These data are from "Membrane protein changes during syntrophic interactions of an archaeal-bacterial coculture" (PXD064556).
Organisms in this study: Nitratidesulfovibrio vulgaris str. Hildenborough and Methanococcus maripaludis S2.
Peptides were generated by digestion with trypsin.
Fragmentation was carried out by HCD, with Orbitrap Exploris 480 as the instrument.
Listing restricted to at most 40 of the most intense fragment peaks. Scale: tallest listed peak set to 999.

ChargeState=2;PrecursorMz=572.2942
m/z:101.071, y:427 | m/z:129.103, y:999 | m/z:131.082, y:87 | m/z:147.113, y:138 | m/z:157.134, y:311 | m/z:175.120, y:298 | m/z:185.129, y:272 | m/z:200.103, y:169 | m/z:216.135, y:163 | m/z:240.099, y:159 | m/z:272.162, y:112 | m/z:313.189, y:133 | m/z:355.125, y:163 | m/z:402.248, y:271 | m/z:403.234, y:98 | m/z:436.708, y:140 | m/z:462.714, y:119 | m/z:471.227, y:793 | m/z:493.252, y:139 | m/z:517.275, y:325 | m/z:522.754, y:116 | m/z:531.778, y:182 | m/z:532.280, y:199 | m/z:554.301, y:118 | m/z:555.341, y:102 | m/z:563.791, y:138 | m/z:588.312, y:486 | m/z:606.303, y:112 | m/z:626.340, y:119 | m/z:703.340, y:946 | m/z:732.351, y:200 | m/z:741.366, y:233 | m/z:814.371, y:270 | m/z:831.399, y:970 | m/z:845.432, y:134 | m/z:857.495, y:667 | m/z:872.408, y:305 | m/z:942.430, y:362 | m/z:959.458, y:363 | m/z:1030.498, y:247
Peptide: LAQQDADNLR
How sure: 0.99
Chemical formula: C46H78N16O18; Calculated mass: 1142.5680 Da; Matched intensity: 57%; Source protein: DAK2 domain/degV family protein (DVU_1942, Q72AQ0); Position in protein: 467-476; Organism: Nitratidesulfovibrio vulgaris
Ions assigned: 175.120: y1 +R; 402.248: y3 +NL; 517.275: y4 +D; 588.312: y5 +A; 703.340: y6 +D; 831.399: y7 +Q; 959.458: y8 +Q; 1030.498: y9 +A; 185.129: b2 +LA; 313.189: b3 +Q; 814.371: y7-17; 942.430: y8-17; 471.227: y8-18^2+; 157.134: a2; 200.103: internal AQ; 101.071: Imm-Q